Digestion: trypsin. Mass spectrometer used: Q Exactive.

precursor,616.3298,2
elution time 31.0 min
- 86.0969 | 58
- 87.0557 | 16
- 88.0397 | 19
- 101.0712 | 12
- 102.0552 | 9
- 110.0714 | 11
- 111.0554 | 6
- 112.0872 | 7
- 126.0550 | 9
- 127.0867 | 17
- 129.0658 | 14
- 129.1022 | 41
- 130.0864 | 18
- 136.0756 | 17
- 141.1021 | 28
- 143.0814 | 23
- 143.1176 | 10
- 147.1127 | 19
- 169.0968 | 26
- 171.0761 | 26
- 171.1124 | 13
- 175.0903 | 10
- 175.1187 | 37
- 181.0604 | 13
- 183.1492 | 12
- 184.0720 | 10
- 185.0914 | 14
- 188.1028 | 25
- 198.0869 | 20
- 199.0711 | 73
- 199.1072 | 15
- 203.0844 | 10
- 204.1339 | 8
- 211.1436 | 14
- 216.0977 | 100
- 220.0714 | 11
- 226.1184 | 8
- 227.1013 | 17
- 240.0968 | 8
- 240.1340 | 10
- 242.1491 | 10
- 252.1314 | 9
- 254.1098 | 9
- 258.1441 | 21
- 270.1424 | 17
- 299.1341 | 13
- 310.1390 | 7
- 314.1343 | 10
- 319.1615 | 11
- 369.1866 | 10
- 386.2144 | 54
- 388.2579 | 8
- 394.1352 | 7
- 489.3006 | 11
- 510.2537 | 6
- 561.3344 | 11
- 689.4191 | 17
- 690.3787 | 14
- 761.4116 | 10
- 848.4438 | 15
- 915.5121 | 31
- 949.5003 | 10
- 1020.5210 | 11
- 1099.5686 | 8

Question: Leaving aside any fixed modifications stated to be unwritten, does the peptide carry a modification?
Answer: None.

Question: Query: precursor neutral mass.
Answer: The expression (m/z − 1.00728) × 2 evaluates to 1230.645 Da.

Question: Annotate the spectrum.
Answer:
216.0977,b2
199.0711,b2-NH3
86.0969,imm. L/I
129.1022,y1-H2O
915.5121,y8
188.1028,a2
258.1441,y2-NH3
198.0869,b2-H2O
147.1127,y1
130.0864,y1-NH3
689.4191,y6
87.0557,a1
299.1341,b3-H2O
101.0712,imm. Q
489.3006,y4
314.1343,internal PES
102.0552,imm. E
388.2579,y3

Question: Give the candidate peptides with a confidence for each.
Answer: {"NTTPESLTLQK": "99%"}